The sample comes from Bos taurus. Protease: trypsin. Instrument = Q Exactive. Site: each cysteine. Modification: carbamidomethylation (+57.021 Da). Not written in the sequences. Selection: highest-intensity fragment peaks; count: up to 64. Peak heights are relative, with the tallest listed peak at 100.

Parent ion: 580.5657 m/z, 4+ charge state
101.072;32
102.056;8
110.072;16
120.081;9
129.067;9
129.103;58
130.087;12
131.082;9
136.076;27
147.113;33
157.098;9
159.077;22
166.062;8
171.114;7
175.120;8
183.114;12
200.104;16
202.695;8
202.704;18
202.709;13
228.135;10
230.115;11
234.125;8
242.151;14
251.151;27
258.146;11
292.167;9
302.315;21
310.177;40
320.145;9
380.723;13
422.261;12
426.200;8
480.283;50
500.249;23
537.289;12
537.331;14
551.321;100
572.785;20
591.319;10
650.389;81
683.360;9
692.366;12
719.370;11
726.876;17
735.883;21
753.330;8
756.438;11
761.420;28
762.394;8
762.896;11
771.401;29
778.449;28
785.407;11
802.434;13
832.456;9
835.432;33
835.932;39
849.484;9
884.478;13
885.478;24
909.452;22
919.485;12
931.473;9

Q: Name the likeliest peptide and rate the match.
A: VREDKKPEQATTSAQVAGLYK
Certainty: confident

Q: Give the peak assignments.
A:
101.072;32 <imm. Q>
102.056;8 <imm. E>
110.072;16 <?>
120.081;9 <?>
129.067;9 <internal AG>
129.103;58 <y1-H2O>
130.087;12 <y1-NH3>
131.082;9 <internal SA-CO>
136.076;27 <imm. Y>
147.113;33 <y1>
157.098;9 <?>
159.077;22 <internal SA>
166.062;8 <?>
171.114;7 <internal VA>
175.120;8 <?>
183.114;12 <?>
200.104;16 <internal QA>
202.695;8 <?>
202.704;18 <?>
202.709;13 <?>
228.135;10 <internal QV>
230.115;11 <?>
234.125;8 <?>
242.151;14 <internal AGL>
251.151;27 <?>
258.146;11 <?>
292.167;9 <y2-H2O>
302.315;21 <?>
310.177;40 <y2>
320.145;9 <?>
380.723;13 <?>
422.261;12 <?>
426.200;8 <internal PEQA>
480.283;50 <y4>
500.249;23 <b4>
537.289;12 <?>
537.331;14 <?>
551.321;100 <y5>
572.785;20 <?>
591.319;10 <b10²⁺>
650.389;81 <y6>
683.360;9 <b12-H2O²⁺>
692.366;12 <b12²⁺>
719.370;11 <?>
726.876;17 <b13-H2O²⁺>
735.883;21 <b13²⁺>
753.330;8 <?>
756.438;11 <b6>
761.420;28 <y7-NH3>
762.394;8 <b14-H2O²⁺>
762.896;11 <b14-NH3²⁺>
771.401;29 <b14²⁺>
778.449;28 <y7>
785.407;11 <?>
802.434;13 <?>
832.456;9 <y8-NH3>
835.432;33 <b15²⁺>
835.932;39 <b15²⁺ iso1>
849.484;9 <y8>
884.478;13 <?>
885.478;24 <?>
909.452;22 <?>
919.485;12 <y9-NH3>
931.473;9 <?>

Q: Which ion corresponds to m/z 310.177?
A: m/z 310.177: y2, the last 2 residues (YK), charge 1+.

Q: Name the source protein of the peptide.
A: DNA ligase (LIG1, A0A3S5ZPU0), residues 1027 to 1047.

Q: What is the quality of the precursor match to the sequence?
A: We calculate m/z 580.5630, so the error is +4.6 ppm.

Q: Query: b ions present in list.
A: b4, b6, b10, b12, b13, b14 and b15.